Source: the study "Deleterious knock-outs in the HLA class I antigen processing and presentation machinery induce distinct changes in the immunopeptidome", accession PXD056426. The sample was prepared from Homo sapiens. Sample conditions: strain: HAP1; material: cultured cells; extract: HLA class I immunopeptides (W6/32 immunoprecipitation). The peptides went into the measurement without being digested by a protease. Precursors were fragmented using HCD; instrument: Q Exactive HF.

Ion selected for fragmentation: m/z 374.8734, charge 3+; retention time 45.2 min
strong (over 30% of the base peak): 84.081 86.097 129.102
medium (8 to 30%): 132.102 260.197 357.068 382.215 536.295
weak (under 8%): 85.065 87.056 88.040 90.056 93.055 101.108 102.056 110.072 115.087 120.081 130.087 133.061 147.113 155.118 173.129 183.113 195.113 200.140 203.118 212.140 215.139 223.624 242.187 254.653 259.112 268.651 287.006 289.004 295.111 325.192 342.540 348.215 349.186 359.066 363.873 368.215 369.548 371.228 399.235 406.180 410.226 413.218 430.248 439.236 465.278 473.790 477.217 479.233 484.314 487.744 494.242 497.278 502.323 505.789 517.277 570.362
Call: RELHLNNNL
Estimated confidence: very high, 99%
Modifications: none
Theoretical neutral mass: 1121.5942 Da
Mass error: +3.7 ppm
Explained intensity: 31%
Bond coverage: 6 of 8
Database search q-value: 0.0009
From protein: CCR4-NOT transcription complex subunit 6 (CNOT6, Q9ULM6)
Residues: 100-108
Order not fixed by the main ion series: R1-L3
Peak identities: y1 = 132.102; b3 = 399.235; b4 = 536.295; b4(2+) = 268.651; b5(2+) = 325.192; b6(2+) = 382.215; b7(2+) = 439.236; b8-NH3(2+) = 487.744; int(HLNN) = 479.233; L/I immonium = 86.097; N immonium = 87.056; E immonium = 102.056; H immonium = 110.072